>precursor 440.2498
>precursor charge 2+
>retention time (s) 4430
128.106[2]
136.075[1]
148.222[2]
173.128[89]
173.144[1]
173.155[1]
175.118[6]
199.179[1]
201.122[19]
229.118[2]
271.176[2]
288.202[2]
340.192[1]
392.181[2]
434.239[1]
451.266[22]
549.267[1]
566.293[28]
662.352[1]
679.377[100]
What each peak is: {"y1": 175.118, "y2": 288.202, "y3": 451.266, "y4": 566.293, "y5": 679.377, "y5^2+": 340.192, "b2": 201.122, "y2-NH3": 271.176, "y3-NH3": 434.239, "y4-NH3": 549.267, "y5-NH3": 662.352, "a2": 173.128, "internal LD": 229.118, "internal LDY": 392.181, "immonium Y": 136.075}
ID: SILDYLR (prob. 99%)
Molecular formula: C40H66N10O12; Backbone bonds with an ion: 5 of 6; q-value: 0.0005; Precursor neutral mass: 878.485 Da

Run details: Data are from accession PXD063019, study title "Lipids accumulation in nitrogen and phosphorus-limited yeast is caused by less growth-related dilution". Organisms in this study: Yarrowia lipolytica and Rhodotorula toruloides. Recorded for this sample: strain: IFO0880; material: cells; method: label-free data-dependent acquisition, Orbitrap Fusion Lumos. Digestion of the proteins employed trypsin. Dissociation method: HCD.